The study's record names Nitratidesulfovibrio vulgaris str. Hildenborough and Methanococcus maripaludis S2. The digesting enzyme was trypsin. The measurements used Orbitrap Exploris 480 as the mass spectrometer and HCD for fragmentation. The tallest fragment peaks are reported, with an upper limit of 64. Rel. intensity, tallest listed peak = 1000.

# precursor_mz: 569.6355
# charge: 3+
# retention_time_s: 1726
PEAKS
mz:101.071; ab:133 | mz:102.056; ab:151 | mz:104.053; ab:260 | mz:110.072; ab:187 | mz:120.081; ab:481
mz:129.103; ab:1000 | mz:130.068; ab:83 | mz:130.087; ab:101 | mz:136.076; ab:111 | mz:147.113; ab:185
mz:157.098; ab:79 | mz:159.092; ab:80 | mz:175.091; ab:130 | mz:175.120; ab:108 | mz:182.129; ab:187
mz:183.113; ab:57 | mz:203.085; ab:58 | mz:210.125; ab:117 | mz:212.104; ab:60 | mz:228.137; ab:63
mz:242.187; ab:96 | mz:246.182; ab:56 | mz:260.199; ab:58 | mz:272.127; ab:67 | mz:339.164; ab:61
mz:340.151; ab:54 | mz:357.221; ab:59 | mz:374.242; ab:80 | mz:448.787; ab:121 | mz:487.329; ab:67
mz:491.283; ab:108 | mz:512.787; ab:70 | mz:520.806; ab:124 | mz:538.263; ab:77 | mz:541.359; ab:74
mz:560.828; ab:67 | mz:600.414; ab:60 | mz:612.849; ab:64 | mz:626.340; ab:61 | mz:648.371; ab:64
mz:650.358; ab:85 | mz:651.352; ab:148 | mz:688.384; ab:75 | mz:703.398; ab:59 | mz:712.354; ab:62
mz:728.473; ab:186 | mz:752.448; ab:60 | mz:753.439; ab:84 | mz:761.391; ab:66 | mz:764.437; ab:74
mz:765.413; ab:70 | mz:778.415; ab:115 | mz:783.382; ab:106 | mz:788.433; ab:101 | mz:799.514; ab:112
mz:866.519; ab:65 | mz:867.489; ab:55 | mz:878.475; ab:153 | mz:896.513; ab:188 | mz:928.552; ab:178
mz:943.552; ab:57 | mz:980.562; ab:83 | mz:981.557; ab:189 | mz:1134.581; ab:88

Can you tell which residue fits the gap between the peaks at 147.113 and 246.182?
Difference 99.069, in line with valine (V) (residue mass 99.068).

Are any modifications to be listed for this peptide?
The answer is no.

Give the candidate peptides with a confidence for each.
MAELKNELQEFQVK
Reliability: 0.99
Also possible: nothing close

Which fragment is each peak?
101.071 -> immonium Q | 102.056 -> immonium E | 104.053 -> immonium M | 120.081 -> immonium F | 129.103 -> y1-H2O | 130.087 -> y1-NH3 | 147.113 -> y1 | 175.091 -> a2 | 203.085 -> b2 | 246.182 -> y2 | 374.242 -> y3 | 650.358 -> y5 | 688.384 -> y11++ | 761.391 -> y6-NH3 | 778.415 -> y6 | 788.433 -> y13++ | 1134.581 -> y9

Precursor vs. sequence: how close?
The calculated m/z comes out at 569.6309, for an error of +8.1 ppm.